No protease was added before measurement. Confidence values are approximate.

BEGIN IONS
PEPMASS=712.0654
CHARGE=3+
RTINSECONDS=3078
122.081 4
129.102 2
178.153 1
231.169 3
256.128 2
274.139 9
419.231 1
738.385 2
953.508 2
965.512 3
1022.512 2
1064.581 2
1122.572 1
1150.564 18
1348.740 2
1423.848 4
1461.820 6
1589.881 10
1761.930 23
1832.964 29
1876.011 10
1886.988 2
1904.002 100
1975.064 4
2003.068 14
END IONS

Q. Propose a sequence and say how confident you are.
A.
#1 GPRVAAGEVQVQRLQGDAAVL | confident

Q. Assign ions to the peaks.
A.
b19: 1904.002
b18: 1832.964
b17: 1761.930
b20: 2003.068
a19: 1876.011
b15: 1589.881
b14: 1461.820
a20: 1975.064
b10: 965.512
y2: 231.169
b11: 1064.581
b8: 738.385
b13: 1348.740
b19-17: 1886.988
b9(2+): 419.231

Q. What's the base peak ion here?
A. What appears at m/z 1904.002 is b19, namely the first 19 residues (GPRVAAGEVQVQRLQGDAA), charge 1+.

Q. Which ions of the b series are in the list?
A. b8, b9, b10, b11, b13, b14, b15, b17, b18, b19 and b20.